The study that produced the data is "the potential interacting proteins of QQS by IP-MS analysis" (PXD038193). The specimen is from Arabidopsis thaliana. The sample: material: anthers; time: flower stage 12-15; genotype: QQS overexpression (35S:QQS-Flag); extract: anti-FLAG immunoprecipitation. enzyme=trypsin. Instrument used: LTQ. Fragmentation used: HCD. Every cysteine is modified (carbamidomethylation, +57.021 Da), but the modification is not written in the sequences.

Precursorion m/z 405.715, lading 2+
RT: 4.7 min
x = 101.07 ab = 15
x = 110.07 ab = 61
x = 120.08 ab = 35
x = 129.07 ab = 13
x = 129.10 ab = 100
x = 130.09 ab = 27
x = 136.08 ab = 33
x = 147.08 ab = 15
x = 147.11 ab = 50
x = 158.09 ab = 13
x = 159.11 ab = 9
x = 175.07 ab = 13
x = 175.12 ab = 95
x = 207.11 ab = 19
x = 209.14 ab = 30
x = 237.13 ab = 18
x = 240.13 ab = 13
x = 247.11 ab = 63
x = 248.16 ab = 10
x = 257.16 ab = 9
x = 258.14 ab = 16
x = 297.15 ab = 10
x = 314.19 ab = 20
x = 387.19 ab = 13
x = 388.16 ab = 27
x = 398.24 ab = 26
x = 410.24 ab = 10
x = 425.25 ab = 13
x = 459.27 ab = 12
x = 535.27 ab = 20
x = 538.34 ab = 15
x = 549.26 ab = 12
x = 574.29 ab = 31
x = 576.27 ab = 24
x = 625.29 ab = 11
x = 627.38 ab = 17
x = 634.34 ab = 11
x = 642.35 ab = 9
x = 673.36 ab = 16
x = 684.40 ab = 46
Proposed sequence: HVDVANR - 0.95
PTMs: none
Elemental formula: C33H55N13O11
Monoisotopic mass: 809.4144 Da
Explained intensity: 28%
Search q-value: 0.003
Explained peaks: y1 at 175.12, Imm-H at 110.07, y5 at 574.29, a2 at 209.14, b2 at 237.13, y6 at 673.36, y1-NH3 at 158.09, y4 at 459.27